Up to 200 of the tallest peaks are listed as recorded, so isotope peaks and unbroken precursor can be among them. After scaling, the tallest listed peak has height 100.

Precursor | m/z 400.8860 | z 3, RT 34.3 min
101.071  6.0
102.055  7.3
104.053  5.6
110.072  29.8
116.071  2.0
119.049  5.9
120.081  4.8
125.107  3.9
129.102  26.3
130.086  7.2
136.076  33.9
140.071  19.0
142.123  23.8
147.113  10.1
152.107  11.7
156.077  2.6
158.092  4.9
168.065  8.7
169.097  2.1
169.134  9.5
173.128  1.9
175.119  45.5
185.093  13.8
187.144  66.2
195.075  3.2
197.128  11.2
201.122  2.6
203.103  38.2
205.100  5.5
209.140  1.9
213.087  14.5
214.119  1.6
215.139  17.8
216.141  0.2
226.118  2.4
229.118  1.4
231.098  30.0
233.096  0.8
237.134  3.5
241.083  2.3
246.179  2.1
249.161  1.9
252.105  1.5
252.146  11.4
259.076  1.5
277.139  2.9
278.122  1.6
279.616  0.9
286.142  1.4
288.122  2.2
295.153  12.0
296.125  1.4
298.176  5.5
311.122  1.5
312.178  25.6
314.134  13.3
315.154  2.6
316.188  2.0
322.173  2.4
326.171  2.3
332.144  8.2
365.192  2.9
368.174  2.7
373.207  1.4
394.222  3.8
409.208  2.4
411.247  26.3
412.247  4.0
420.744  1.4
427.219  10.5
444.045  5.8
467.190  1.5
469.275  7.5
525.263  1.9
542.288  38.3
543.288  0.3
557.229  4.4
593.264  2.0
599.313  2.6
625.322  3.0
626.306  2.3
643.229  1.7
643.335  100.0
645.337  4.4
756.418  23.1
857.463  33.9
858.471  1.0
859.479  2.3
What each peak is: 175.119 [y1]; 312.178 [y2]; 411.247 [y3]; 542.288 [y4]; 643.335 [y5]; 322.173 [y5++]; 756.418 [y6]; 857.463 [y7]; 215.139 [b2]; 158.092 [y1-NH3]; 295.153 [y2-NH3]; 394.222 [y3-NH3]; 525.263 [y4-NH3]; 625.322 [y5-H2O]; 626.306 [y5-NH3]; 197.128 [b2-H2O]; 326.171 [b3-H2O]; 427.219 [b4-H2O]; 187.144 [a2]; 316.188 [a3]; 203.103 [internal TE-CO]; 205.100 [internal TM-CO]; 209.140 [internal VH-CO]; 213.087 [internal TE-H2O]; 231.098 [internal TE]; 233.096 [internal TM]; 237.134 [internal VH]; 314.134 [internal TET-H2O]; 332.144 [internal TET]; 368.174 [internal MVH]; 102.055 [imm(E)]; 104.053 [imm(M)]; 110.072 [imm(H)]; 216.141 [b2 iso1]; 412.247 [y3 iso1]; 543.288 [y4 iso1]; 858.471 [y7 iso1]
What it could be: {"LTETITMVHR": "firm, 99%"}
Mods: none
Chemical formula: C51H89N15O16S
Monoisotopic mass: 1199.6332 Da
Mass error: +2.4 ppm
Intensity explained: 68%
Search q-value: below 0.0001
Protein match: Thioredoxin reductase (trxB, A0A0B7GWQ5)
Neutral mass: 1199.636 Da

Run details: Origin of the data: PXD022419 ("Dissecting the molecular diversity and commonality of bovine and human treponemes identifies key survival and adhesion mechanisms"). enzyme=trypsin. Measured on Q Exactive.